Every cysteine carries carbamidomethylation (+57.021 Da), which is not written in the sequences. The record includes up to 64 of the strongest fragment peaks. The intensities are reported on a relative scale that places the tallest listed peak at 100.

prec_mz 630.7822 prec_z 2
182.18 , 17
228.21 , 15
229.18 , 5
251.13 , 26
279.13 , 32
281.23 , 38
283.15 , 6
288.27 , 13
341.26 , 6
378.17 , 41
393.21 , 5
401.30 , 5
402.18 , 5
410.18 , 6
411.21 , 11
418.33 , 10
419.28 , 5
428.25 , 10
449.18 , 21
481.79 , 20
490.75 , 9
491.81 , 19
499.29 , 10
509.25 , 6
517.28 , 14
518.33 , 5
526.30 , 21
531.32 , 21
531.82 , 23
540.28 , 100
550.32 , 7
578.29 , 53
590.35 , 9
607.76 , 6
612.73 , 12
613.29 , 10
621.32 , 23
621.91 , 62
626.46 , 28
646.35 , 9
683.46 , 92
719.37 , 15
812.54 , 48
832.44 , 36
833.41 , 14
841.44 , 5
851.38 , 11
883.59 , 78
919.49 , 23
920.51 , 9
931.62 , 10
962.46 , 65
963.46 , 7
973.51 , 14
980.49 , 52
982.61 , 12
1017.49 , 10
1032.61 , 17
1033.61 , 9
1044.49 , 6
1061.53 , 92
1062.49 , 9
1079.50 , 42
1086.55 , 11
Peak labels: 182.18 y1, 281.23 y2, 410.18 y3, 509.25 y4, 646.35 y5, 832.44 y6, 1017.49 y8, 851.38 b7, 980.49 b8, 1079.50 b9, 540.28 b9^2, 393.21 y3-NH3, 283.15 b3-H2O, 411.21 b4-H2O, 962.46 b8-H2O, 1061.53 b9-H2O, 401.30 a4, 621.91 prec-H2O^2
Top hit: ENGQWHVEVY
Match confidence: very high, 99%
Calculated monoisotopic mass: 1259.5571 Da; Mass error: -5.7 ppm; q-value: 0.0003; Protein: ferredoxin--NADP(+) reductase (AB1Y20_018307, A0AB34JQG2); Protein positions: 351-360; Order not shown by the fragments: E1-N2, G3-Q4

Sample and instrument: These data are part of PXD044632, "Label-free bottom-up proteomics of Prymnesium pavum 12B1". Sample source (organism): Prymnesium parvum. Conditions of this sample: strain: 12B1; material: lyophilized cell pellet; extract: tryptic peptides (urea/SDS lysate). Protease for the digest: trypsin. Instrument used: Orbitrap Fusion. Fragmentation used: CID. Expect fragment mass errors of up to 0.5 m/z.